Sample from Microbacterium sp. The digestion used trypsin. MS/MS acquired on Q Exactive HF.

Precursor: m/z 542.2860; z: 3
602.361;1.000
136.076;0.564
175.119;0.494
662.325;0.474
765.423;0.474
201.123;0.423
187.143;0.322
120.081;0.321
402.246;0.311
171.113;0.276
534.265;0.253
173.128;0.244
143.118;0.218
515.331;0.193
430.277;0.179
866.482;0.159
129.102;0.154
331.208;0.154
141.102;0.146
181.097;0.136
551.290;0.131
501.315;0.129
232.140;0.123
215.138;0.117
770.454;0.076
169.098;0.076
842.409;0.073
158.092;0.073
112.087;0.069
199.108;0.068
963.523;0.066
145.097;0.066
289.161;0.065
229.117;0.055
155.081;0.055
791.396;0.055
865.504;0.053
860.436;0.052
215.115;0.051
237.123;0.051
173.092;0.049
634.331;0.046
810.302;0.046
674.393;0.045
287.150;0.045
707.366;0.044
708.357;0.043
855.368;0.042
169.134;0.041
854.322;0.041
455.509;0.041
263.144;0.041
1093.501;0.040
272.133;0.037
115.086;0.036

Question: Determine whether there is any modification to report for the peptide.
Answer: No, there is none to report.

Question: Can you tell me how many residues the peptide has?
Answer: The peptide has 13 residues.

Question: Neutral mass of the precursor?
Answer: Computed: 1623.836 Da. Method: (m/z − 1.00728) × 3.

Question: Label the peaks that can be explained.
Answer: y1 +R (175.119), y2 +N (289.161), y3 +L (402.246), y4 +I (515.331), y5 +S (602.361), y6 +Y (765.423), y8 +PT (963.523), b4 (534.265), b5 +Q (662.325), y1-NH3 (158.092), y2-NH3 (272.133), b2-NH3 (287.150), b7-H2O (842.409), b9-NH3 (1093.501), a5 (634.331), int(PT-CO) (171.113), int(SI-CO) (173.128), int(PT-H2O) (181.097), int(PT) (199.108), int(SI) (201.123), R-NH3 immonium (112.087), F immonium (120.081), Y immonium (136.076)

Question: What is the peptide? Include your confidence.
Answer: FRTEQPTYSILNR (secure, 99%)

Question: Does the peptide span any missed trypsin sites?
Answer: 1 missed, following R2.